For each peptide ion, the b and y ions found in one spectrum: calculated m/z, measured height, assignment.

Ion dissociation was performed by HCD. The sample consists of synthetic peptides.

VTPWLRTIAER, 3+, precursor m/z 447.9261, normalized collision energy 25
175.119  10 y1; 201.123  100 b2; 429.761  40 y7²⁺; 522.801  90 y8²⁺; 571.327  999 y9²⁺; 621.851  60 y10²⁺

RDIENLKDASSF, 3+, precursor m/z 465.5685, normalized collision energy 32
166.086  999 y1; 253.118  170 y2; 272.135  120 b2; 385.219  160 b3; 492.759  190 b8²⁺; 514.262  320 b4; 528.278  110 b9²⁺; 571.794  40 b10²⁺; 615.310  10 b11²⁺; 628.305  480 b5;
654.309  60 y6; 741.389  569 b6; 869.484  70 b7; 984.511  40 b8

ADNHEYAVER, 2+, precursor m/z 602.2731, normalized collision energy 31
175.119  300 y1; 187.071  70 b2; 301.114  20 b3; 304.162  120 y2; 403.230  100 y3; 438.173  230 b4; 452.220  739 y7²⁺; 474.267  280 y4; 509.241  999 y8²⁺; 566.755  240 y9²⁺;
567.216  290 b5; 637.330  849 y5; 730.279  90 b6; 766.373  889 y6; 801.316  100 b7; 900.385  70 b8; 903.432  230 y7; 1017.475  50 y8; 1029.427  50 b9

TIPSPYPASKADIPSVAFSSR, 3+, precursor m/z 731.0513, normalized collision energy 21
215.139  416 b2; 425.725  291 y8²⁺; 567.289  42 y5; 766.907  125 y15²⁺; 850.442  167 y8; 896.965  250 y17²⁺; 940.481  42 y18²⁺; 989.007  999 y19²⁺

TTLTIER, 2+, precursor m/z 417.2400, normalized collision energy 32
175.119  270 y1; 203.103  20 b2; 304.162  10 y2; 417.246  999 y3; 518.293  70 y4; 631.377  90 y5; 732.425  10 y6